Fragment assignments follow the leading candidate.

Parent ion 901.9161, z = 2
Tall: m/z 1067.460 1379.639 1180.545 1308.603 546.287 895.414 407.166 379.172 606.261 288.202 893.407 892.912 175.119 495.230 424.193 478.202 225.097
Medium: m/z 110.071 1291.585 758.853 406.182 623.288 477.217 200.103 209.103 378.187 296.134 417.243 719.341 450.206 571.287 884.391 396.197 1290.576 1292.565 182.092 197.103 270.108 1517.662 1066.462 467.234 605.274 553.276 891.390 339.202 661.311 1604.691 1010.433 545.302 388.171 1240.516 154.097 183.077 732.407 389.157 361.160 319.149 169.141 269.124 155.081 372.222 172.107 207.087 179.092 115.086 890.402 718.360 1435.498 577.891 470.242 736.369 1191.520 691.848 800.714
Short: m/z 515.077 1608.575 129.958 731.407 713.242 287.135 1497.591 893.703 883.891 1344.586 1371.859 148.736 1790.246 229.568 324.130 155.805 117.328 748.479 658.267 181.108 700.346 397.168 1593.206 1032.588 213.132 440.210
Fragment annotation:
175.119  y1
288.202  y2
417.243  y3
546.287  y4
661.311  y5
895.414  y7
1010.433  y8
1067.460  y9
1180.545  y10
1308.603  y11
1379.639  y12
758.853  y13++
200.103  b2
287.135  b3
424.193  b4
495.230  b5
623.288  b6
736.369  b7
1291.585  y11-NH3
182.092  b2-H2O
183.077  b2-NH3
269.124  b3-H2O
270.108  b3-NH3
406.182  b4-H2O
407.166  b4-NH3
477.217  b5-H2O
478.202  b5-NH3
605.274  b6-H2O
606.261  b6-NH3
718.360  b7-H2O
719.341  b7-NH3
890.402  b9-H2O
891.390  b9-NH3
1240.516  b12-NH3
172.107  a2
396.197  a4
467.234  a5
892.912  prec-H2O++
893.407  prec-NH3++
181.108  HA-CO internal
197.103  SH-CO internal
207.087  SH-H2O internal
209.103  HA internal
225.097  SH internal
296.134  ASH internal
110.071  imm. H
Potential peptides:
1) QASHAQLGDAYDQ(+0.98)EIR 99%
Formula: C75H115N23O29 | Calculated monoisotopic mass: 1801.8231 Da | Error: -3.0 ppm | Bonds covered: 13 of 15 | Protein: Neurofilament medium polypeptide (NEFM, P07197) | Protein's organism: Homo sapiens | Order taken from the database: Q1-A2, A10-Y11

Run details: Sample organism: Homo sapiens. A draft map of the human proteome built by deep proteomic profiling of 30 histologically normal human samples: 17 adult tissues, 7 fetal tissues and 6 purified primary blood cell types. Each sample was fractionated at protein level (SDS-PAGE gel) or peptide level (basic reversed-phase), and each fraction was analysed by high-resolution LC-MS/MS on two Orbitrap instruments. Sample conditions: clinical group: histologically normal; time: adult; material: spinal cord; extract: basic reversed-phase peptide fractionation; method: basic reversed-phase fractionation, LTQ Orbitrap Elite; fraction: 15. The protease used was trypsin. Peptide fragmentation: HCD.